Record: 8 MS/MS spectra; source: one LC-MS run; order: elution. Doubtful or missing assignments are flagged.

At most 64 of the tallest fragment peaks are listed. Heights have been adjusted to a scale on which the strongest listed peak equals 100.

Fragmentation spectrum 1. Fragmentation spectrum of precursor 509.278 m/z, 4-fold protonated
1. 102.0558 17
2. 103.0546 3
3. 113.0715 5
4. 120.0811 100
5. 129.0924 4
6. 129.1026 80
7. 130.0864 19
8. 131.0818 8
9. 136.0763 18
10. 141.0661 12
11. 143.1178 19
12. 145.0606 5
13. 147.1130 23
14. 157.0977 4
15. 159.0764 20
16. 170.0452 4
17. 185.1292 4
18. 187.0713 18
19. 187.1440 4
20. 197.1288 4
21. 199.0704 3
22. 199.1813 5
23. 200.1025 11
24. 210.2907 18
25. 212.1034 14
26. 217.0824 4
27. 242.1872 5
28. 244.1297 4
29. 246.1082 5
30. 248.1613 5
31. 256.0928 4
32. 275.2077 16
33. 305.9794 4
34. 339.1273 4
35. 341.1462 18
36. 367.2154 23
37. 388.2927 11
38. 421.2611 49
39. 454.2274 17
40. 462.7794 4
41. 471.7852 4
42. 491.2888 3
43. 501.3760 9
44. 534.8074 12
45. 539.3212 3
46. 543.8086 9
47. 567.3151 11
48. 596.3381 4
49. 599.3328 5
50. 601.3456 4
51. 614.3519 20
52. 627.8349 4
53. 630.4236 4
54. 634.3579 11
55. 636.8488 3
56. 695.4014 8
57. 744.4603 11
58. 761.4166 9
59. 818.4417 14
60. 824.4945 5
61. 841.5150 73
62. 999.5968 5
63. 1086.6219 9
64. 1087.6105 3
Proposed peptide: VGIKDTFGESGTPNELLKK picked at isotope +1 99%
Modifications: none
Theoretical neutral mass: 2032.0841 Da
From protein: Transketolase, pyridine binding subunit (tkt2, Q180V8)
Location: 274-292
Observed mass: 2033.083 Da (M+1 peak)
Order not fixed by the main ion series: V1-G2, I3-T6
Marked peaks:
  147.1130 y1
  275.2077 y2
  388.2927 y3
  501.3760 y4
  630.4236 y5
  744.4603 y6
  841.5150 y7
  421.2611 y7^2
  471.7852 y8^2
  999.5968 y9
  1086.6219 y10
  543.8086 y10^2
  636.8488 y12^2
  157.0977 b2
  614.3519 b6
  761.4166 b7
  818.4417 b8
  130.0864 y1-NH3
  824.4945 y7-NH3
  462.7794 y8-H2O^2
  491.2888 y9-H2O^2
  534.8074 y10-H2O^2
  599.3328 y11-H2O^2
  627.8349 y12-H2O^2
  596.3381 b6-H2O
  129.1026 a2
  242.1872 a3
  131.0818 internal-GT-CO
  141.0661 internal-GT-H2O
  145.0606 internal-SG
  159.0764 internal-GT
  187.0713 internal-GE
  199.0704 internal-DT-H2O
  212.1034 internal-PN
  217.0824 internal-DT
  244.1297 internal-KD
  246.1082 internal-SGT
  341.1462 internal-PNE
  454.2274 internal-PNEL
  567.3151 internal-PNELL
  102.0558 imm(E)
  120.0811 imm(F)

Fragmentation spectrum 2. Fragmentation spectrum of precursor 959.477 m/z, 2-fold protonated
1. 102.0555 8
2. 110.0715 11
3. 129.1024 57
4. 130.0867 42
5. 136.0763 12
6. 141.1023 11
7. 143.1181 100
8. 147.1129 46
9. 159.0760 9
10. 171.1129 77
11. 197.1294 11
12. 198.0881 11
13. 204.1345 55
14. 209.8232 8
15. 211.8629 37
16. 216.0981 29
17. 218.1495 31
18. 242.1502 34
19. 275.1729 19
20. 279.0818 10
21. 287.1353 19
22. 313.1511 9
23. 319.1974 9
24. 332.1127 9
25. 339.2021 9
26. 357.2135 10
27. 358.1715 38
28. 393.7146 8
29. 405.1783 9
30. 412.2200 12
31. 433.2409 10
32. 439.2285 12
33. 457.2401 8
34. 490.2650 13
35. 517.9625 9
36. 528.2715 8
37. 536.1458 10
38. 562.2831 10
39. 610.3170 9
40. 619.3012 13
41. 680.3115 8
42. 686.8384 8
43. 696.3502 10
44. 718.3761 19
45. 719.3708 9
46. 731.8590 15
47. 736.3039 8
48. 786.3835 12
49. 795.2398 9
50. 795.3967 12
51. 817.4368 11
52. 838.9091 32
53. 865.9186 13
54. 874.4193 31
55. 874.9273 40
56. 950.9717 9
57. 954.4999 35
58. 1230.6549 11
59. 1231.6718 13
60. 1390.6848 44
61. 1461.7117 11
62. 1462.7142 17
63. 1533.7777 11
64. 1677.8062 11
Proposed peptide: AVASGAAC[Carbamidomethyl]YLHVVE[Carbamidomethyl]NTAK 70%
Observed mass: 1916.939 Da
Marked peaks:
  147.1129 y1
  218.1495 y2
  319.1974 y3
  433.2409 y4
  619.3012 y5
  718.3761 y6
  817.4368 y7
  954.4999 y8
  1230.6549 y10
  1390.6848 y11
  1461.7117 y12
  795.3967 y14^2
  838.9091 y15^2
  874.4193 y16^2
  171.1129 b2
  242.1502 b3
  457.2401 b6
  528.2715 b7
  129.1024 y1-H2O
  130.0867 y1-NH3
  686.8384 y11-H2O^2
  786.3835 y14-H2O^2
  865.9186 y16-NH3^2
  439.2285 b6-H2O
  143.1181 a2
  950.9717 precursor-NH3^2
  159.0760 internal-AS
  198.0881 internal-NT-H2O
  216.0981 internal-NT
  287.1353 internal-NTA
  110.0715 imm(H)
  136.0763 imm(Y)
  874.9273 y16^2 iso1
  1462.7142 y12 iso1

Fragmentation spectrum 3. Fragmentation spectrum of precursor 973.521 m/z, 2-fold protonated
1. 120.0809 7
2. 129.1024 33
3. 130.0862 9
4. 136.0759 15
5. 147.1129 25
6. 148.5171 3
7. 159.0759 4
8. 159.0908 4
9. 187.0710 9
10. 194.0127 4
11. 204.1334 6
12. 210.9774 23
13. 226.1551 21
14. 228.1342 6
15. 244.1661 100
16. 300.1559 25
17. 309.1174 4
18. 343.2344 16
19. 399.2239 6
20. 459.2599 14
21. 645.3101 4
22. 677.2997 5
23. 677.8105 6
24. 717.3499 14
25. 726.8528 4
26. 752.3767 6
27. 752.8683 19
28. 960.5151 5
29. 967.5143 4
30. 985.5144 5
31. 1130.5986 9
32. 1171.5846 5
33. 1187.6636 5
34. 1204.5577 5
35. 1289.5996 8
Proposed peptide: GEIVEETKVADFNAVVPK picked at isotope +1 99%
Modifications: none
Theoretical neutral mass: 1944.0204 Da
From protein: Proline racemase (CD630_32370, Q17ZY4)
Location: 290-307
Observed mass: 1945.027 Da (M+1 peak)
Order not fixed by the main ion series: G1-E2, E5-V9, A10-D11, F12-A14
Marked peaks:
  147.1129 y1
  244.1661 y2
  343.2344 y3
  960.5151 y9
  187.0710 b2
  300.1559 b3
  399.2239 b4
  985.5144 b9
  1171.5846 b11
  752.3767 b14^2
  129.1024 y1-H2O
  130.0862 y1-NH3
  226.1551 y2-H2O
  967.5143 b9-H2O
  159.0759 a2
  120.0809 imm(F)

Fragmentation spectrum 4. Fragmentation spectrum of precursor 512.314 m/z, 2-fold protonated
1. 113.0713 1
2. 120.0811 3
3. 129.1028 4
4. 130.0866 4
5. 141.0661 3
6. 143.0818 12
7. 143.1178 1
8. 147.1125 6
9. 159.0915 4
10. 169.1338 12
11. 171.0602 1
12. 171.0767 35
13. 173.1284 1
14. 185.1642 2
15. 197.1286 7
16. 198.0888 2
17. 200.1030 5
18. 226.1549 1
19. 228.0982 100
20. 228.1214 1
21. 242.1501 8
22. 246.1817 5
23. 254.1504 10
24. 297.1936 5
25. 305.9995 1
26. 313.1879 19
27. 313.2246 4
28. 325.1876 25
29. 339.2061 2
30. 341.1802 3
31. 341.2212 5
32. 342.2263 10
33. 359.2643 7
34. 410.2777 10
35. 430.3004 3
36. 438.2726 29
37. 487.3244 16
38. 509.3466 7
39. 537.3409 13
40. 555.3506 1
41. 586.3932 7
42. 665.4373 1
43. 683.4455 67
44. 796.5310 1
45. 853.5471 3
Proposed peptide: [Delta:H(2)C(2)]-SGGLPVGALVK 85%
Modifications: an acetaldehyde adduct on the N-terminus
Theoretical neutral mass: 1022.6124 Da
From protein: Probable butyrate kinase (buk, Q18CK3)
Location: 218-228
Observed mass: 1022.613 Da
Order not fixed by the main ion series: S1-G2
Marked peaks:
  147.1125 y1
  246.1817 y2
  359.2643 y3
  430.3004 y4
  487.3244 y5
  586.3932 y6
  683.4455 y7
  342.2263 y7^2
  796.5310 y8
  853.5471 y9
  171.0767 b2
  228.0982 b3
  341.1802 b4
  129.1028 y1-H2O
  130.0866 y1-NH3
  143.0818 a2
  200.1030 a3
  313.1879 a4
  169.1338 internal-PV-CO
  197.1286 internal-PV
  242.1501 internal-GAL
  254.1504 internal-PVG
  325.1876 internal-GGLP
  341.2212 internal-VGAL
  438.2726 internal-PVGAL
  537.3409 internal-PVGALV

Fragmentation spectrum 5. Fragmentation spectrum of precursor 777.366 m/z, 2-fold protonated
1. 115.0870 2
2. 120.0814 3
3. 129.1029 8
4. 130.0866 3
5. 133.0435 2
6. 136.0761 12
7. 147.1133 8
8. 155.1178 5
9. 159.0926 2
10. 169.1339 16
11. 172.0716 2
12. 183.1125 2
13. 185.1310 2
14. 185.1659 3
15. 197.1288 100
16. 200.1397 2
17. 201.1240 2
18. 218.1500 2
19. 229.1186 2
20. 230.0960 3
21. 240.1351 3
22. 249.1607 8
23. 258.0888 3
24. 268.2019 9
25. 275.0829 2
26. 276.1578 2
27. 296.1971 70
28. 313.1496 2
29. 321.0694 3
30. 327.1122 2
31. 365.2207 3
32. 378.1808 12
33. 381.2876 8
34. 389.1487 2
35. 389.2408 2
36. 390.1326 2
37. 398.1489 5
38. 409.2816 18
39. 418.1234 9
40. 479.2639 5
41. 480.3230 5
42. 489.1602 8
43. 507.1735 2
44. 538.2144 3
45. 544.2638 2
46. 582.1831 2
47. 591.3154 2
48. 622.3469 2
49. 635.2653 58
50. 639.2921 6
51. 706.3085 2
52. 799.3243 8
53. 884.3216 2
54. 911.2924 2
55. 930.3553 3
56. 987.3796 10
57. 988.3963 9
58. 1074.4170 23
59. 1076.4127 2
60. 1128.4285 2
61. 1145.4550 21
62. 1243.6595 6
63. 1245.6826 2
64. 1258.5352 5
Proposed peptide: [Delta:H(2)C(2)]-IGVIASGMC[Carbamidomethyl]C[Carbamidomethyl]NFAK 90%
Modifications: an acetaldehyde adduct on the N-terminus, carbamidomethylation on C9 and carbamidomethylation on C10
Theoretical neutral mass: 1552.7200 Da
From protein: Indolepyruvate oxidoreductase subunit IorA (iorA, Q181W5)
Location: 230-243
Observed mass: 1552.717 Da
Order not fixed by the main ion series: I1-G2
Marked peaks:
  147.1133 y1
  218.1500 y2
  365.2207 y3
  479.2639 y4
  639.2921 y5
  799.3243 y6
  930.3553 y7
  987.3796 y8
  1074.4170 y9
  1145.4550 y10
  1258.5352 y11
  197.1288 b2
  296.1971 b3
  409.2816 b4
  480.3230 b5
  129.1029 y1-H2O
  130.0866 y1-NH3
  200.1397 y2-H2O
  201.1240 y2-NH3
  1128.4285 y10-NH3
  169.1339 a2
  268.2019 a3
  381.2876 a4
  275.0829 internal-C[Carbamidomethyl]N
  321.0694 internal-C[Carbamidomethyl]C[Carbamidomethyl]
  582.1831 internal-C[Carbamidomethyl]C[Carbamidomethyl]NF
  120.0814 imm(F)
  133.0435 imm(C(cam))

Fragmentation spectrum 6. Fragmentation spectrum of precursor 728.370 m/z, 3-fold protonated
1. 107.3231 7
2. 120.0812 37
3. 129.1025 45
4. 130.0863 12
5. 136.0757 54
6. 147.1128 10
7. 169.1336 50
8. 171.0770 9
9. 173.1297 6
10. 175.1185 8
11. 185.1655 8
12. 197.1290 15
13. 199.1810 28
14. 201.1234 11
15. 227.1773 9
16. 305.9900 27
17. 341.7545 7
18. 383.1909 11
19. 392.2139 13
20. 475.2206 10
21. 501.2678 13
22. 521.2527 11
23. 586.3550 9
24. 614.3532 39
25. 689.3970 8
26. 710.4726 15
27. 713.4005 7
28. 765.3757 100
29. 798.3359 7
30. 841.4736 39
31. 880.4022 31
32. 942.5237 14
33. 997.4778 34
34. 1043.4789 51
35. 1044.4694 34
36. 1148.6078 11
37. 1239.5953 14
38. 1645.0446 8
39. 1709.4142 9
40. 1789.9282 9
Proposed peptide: KGDSIILNTPVYDPFESSAK picked at isotope +2 90%
Modifications: none
Theoretical neutral mass: 2180.1001 Da
From protein: cysteine-S-conjugate beta-lyase (CD630_24840, Q182H1)
Location: 113-132
Observed mass: 2182.088 Da (M+2 peak)
Order not fixed by the main ion series: K1-I5, L7-N8, P10-V11, P14-F15, S17-A19
Marked peaks:
  147.1128 y1
  392.2139 y4
  521.2527 y5
  765.3757 y7
  383.1909 y7^2
  880.4022 y8
  1043.4789 y9
  1239.5953 y11
  501.2678 b5
  614.3532 b6
  841.4736 b8
  942.5237 b9
  1789.9282 b16
  129.1025 y1-H2O
  130.0863 y1-NH3
  201.1234 y2-NH3
  586.3550 a6
  169.1336 internal-PV-CO
  197.1290 internal-PV
  199.1810 internal-II-CO
  227.1773 internal-II
  475.2206 internal-PVYD
  120.0812 imm(F)
  136.0757 imm(Y)

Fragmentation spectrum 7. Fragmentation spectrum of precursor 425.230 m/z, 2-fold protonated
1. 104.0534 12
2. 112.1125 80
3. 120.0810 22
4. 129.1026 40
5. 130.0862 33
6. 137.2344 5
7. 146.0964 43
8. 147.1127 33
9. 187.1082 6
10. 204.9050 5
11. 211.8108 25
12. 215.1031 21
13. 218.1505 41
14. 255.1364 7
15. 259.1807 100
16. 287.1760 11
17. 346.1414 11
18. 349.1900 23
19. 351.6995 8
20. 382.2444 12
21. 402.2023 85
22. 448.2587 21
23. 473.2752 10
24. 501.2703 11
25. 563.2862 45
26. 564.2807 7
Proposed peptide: [Delta:H(2)C(2)]-FLDVMAK 90%
Modifications: an acetaldehyde adduct on the N-terminus
Theoretical neutral mass: 848.4466 Da
From protein: 2-hydroxyisocaproyl-CoA dehydratase activator (hadI, Q5U925)
Location: 132-138
Observed mass: 848.445 Da
Order not fixed by the main ion series: F1-L2
Marked peaks:
  147.1127 y1
  218.1505 y2
  349.1900 y3
  448.2587 y4
  563.2862 y5
  287.1760 b2
  402.2023 b3
  501.2703 b4
  129.1026 y1-H2O
  130.0862 y1-NH3
  146.0964 a1
  259.1807 a2
  473.2752 a4
  187.1082 internal-DV-CO
  215.1031 internal-DV
  346.1414 internal-DVM
  104.0534 imm(M)
  120.0810 imm(F)

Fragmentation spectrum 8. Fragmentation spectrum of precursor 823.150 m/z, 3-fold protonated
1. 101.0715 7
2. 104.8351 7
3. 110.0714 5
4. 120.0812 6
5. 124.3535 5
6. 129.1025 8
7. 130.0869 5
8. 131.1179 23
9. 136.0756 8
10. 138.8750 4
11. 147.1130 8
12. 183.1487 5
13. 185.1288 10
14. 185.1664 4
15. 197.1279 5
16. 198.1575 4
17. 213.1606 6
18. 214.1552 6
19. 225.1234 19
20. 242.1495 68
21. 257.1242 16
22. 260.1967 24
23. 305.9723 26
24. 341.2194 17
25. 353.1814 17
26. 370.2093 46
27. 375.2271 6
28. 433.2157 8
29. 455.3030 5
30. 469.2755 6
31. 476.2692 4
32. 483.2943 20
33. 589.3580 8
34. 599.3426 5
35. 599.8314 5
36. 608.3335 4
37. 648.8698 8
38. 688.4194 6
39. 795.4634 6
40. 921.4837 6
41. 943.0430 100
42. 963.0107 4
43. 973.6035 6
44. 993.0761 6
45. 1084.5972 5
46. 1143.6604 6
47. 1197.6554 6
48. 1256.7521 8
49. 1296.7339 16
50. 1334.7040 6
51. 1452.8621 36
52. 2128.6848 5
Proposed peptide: IQQLVPPTHPVLGDGILVLTDIK picked at isotope +1 99%
Modifications: none
Theoretical neutral mass: 2465.4257 Da
Observed mass: 2466.428 Da (M+1 peak)
Order not fixed by the main ion series: I1-Q2, P6-T8, P10-V11, G13-L17
Marked peaks:
  147.1130 y1
  260.1967 y2
  375.2271 y3
  476.2692 y4
  589.3580 y5
  688.4194 y6
  1143.6604 y11
  1256.7521 y12
  1452.8621 y14
  795.4634 y15^2
  943.0430 y18^2
  242.1495 b2
  370.2093 b3
  483.2943 b4
  129.1025 y1-H2O
  130.0869 y1-NH3
  225.1234 b2-NH3
  353.1814 b3-NH3
  214.1552 a2
  185.1664 internal-LV-CO
  197.1279 internal-VP
  213.1606 internal-LV
  257.1242 internal-QQ
  341.2194 internal-QLV
  433.2157 internal-PPTH
  469.2755 internal-QQLV
  101.0715 imm(Q)
  110.0714 imm(H)

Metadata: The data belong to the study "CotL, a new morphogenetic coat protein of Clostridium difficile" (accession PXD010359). The sample material stems from Clostridioides difficile 630. Sample conditions: strain: 630; material: spores; extract: total spore proteins, urea 8 M. Digested with trypsin. Fragmentation by HCD; spectra measured on Q Exactive HF.